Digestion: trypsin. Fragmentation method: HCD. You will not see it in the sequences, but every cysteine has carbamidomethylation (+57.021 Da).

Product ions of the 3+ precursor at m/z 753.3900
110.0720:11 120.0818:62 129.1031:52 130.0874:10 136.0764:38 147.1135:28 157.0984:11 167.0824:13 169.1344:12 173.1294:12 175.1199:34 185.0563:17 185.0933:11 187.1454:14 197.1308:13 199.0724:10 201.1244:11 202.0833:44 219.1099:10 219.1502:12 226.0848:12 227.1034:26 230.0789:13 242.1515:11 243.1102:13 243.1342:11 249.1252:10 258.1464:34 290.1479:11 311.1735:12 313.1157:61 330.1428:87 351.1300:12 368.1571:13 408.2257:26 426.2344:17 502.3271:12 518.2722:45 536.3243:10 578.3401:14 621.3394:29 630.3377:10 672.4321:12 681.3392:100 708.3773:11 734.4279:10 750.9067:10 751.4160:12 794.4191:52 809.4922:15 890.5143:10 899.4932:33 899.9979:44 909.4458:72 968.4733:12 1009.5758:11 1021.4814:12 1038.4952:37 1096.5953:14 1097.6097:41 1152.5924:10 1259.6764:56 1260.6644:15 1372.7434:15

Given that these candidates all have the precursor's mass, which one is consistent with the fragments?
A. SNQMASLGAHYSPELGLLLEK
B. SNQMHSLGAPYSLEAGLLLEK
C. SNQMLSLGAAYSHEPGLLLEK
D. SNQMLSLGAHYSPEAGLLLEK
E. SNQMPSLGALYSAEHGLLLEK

Candidate E: SNQMPSLGALYSAEHGLLLEK.

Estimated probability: 99%
Matched peaks:
* 147.1135 = y1
* 502.3271 = y4
* 672.4321 = y6
* 809.4922 = y7
* 1009.5758 = y9
* 1096.5953 = y10
* 1259.6764 = y11
* 630.3377 = y11^2
* 1372.7434 = y12
* 750.9067 = y14^2
* 899.4932 = y17^2
* 202.0833 = b2
* 330.1428 = b3
* 129.1031 = y1-H2O
* 130.0874 = y1-NH3
* 258.1464 = y2-H2O
* 621.3394 = y11-H2O^2
* 185.0563 = b2-NH3
* 313.1157 = b3-NH3
* 242.1515 = int LGA
* 426.2344 = int PSLGA
* 110.0720 = imm(H)
* 136.0764 = imm(Y)
* 899.9979 = y17^2+i